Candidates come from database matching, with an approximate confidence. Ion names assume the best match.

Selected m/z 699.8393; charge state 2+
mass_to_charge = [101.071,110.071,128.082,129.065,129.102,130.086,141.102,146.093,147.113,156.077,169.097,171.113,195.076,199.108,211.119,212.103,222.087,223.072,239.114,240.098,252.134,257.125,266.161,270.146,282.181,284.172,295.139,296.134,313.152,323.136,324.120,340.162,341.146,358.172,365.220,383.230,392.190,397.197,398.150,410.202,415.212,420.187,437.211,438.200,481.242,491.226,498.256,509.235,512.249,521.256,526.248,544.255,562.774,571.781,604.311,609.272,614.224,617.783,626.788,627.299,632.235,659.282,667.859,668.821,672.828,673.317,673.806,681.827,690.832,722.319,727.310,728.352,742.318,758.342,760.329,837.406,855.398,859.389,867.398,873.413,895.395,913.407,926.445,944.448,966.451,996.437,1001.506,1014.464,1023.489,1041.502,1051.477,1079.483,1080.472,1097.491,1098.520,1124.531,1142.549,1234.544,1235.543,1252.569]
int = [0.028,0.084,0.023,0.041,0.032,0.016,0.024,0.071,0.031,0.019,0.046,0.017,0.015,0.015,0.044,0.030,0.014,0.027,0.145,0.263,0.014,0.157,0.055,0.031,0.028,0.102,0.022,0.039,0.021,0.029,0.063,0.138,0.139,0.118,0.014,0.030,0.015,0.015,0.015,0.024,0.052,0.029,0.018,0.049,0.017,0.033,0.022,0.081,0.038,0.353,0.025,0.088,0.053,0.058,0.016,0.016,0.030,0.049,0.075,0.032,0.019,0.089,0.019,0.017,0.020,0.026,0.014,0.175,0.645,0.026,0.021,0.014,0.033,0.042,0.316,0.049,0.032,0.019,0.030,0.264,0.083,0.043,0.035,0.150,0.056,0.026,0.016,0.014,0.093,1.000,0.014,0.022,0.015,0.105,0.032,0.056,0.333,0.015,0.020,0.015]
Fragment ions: 101.07 -> a1, 110.07 -> Imm-H, 129.10 -> y1-H2O, 130.09 -> y1-NH3, 141.10 -> int PA-CO, 147.11 -> y1, 169.10 -> int PA, 171.11 -> int TP-CO, 199.11 -> int TP, 239.11 -> b2-H2O, 240.10 -> b2-NH3, 252.13 -> int TPA-H2O, 257.13 -> b2, 266.16 -> y2-H2O, 270.15 -> int TPA, 282.18 -> int PAL, 284.17 -> y2, 340.16 -> b3-H2O, 341.15 -> b3-NH3, 358.17 -> b3, 383.23 -> int TPAL, 398.15 -> int EMH, 415.21 -> y3, 437.21 -> y7++, 438.20 -> b4-NH3, 498.26 -> int PALTD, 509.24 -> b5-NH3, 512.25 -> y9-H2O++, 521.26 -> y9++, 526.25 -> y4-H2O, 544.26 -> y4, 562.77 -> y10-H2O++, 571.78 -> y10++, 617.78 -> b11-H2O++, 626.79 -> b11++, 627.30 -> y11-NH3++, 659.28 -> y5, 690.83 -> p-H2O++, 742.32 -> y6-H2O, 760.33 -> y6, 837.41 -> b8-H2O, 855.40 -> y7-H2O, 873.41 -> y7, 926.45 -> y8-H2O, 944.45 -> y8, 966.45 -> b9-H2O, 1023.49 -> y9-H2O, 1041.50 -> y9, 1097.49 -> b10-H2O, 1124.53 -> y10-H2O, 1142.55 -> y10, 1234.54 -> b11-H2O, 1235.54 -> b11-NH3, 1252.57 -> b11
Sequence: QQTPALTDEMHK
Assignment confidence: 99%
Explained intensity: 81%
From protein: Rhoptry kinase family protein ROP40 (Incomplete catalytic triad) (ROP40, S8G8N6)
Protein positions: 188-199
Organism: Toxoplasma gondii
Precursor neutral mass: 1397.664 Da

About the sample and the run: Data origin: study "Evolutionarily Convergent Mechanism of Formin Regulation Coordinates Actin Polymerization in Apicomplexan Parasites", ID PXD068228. Organism(s): Toxoplasma gondii ME49. Recorded for this sample: strain: ME49; extract: in-gel tryptic digest. Proteins were digested with trypsin. The instrument was Orbitrap Eclipse.